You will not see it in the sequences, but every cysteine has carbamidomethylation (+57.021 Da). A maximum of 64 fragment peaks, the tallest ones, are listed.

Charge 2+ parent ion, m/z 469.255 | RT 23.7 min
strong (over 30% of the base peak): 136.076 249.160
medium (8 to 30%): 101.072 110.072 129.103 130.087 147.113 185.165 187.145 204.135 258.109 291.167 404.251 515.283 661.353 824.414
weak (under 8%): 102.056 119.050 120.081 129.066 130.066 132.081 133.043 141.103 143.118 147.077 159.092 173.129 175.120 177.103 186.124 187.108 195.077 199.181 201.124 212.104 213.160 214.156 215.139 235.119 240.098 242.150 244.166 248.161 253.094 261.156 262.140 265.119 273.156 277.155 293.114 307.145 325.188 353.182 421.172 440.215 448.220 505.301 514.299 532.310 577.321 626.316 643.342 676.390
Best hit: LYEQLSGK
P(correct): 99%
Modifications: none
Monoisotopic mass: 936.4916 Da
Explained intensity: 70%
Backbone bonds with an ion: 7 of 7
Fragment annotation: 101.072 -> imm. Q, 102.056 -> imm. E, 129.103 -> y1-H2O, 130.087 -> y1-NH3, 136.076 -> imm. Y, 147.113 -> y1, 173.129 -> internal LS-CO, 186.124 -> y2-H2O, 187.108 -> y2-NH3, 201.124 -> internal LS, 204.135 -> y2, 214.156 -> internal QL-CO, 240.098 -> internal EQ-H2O, 242.150 -> internal QL, 249.160 -> a2, 258.109 -> internal EQ, 265.119 -> internal YE-CO, 273.156 -> y3-H2O, 277.155 -> b2, 291.167 -> y3, 293.114 -> internal YE, 404.251 -> y4, 421.172 -> internal YEQ, 514.299 -> y5-H2O, 515.283 -> y5-NH3, 532.310 -> y5, 643.342 -> y6-H2O, 661.353 -> y6, 824.414 -> y7

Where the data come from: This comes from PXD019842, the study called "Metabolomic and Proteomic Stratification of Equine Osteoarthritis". The sample was taken from Equus caballus. Recorded for this sample: material: synovial fluid; extract: native (no depletion). The protein sample was treated with trypsin for digestion. Mass spectrometer used: Q Exactive.